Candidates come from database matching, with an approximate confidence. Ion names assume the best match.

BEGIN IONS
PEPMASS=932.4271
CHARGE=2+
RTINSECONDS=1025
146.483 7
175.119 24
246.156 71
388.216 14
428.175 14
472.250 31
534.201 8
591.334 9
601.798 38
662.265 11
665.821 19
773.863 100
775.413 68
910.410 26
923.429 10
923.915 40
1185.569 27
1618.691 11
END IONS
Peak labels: 175.119 y1 +R | 246.156 y2 +A | 472.250 y4 +PE | 775.413 y6 +FR | 601.798 y10^2+ | 665.821 y11^2+ +Q | 773.863 y13^2+ +SE | 534.201 b5 | 662.265 b6 +Q | 1618.691 b14 | 1185.569 y10-17 | 923.429 prec-18^2+ | 923.915 prec-17^2+ | 428.175 internal-PNTD
Proposed peptides:
  TTDSEQPNTDFRPEAR	0.90
Molecular formula: C76H118N24O31
Bond coverage: 7 of 15
Taxon: Caulobacter vibrioides
Order not shown by the fragments: T1-D3, S4-E5, P7-D10, F11-R12, P13-E14

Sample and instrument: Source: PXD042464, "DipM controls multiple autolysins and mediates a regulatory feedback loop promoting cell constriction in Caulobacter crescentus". Organism(s): Caulobacter vibrioides. Sample details: strain: NA1000 derivative; material: cells; extract: anti-FLAG co-immunoprecipitation after formaldehyde crosslinking. The peptides come from proteins digested with trypsin. Fragmentation was carried out by HCD, with Q Exactive Plus as the instrument.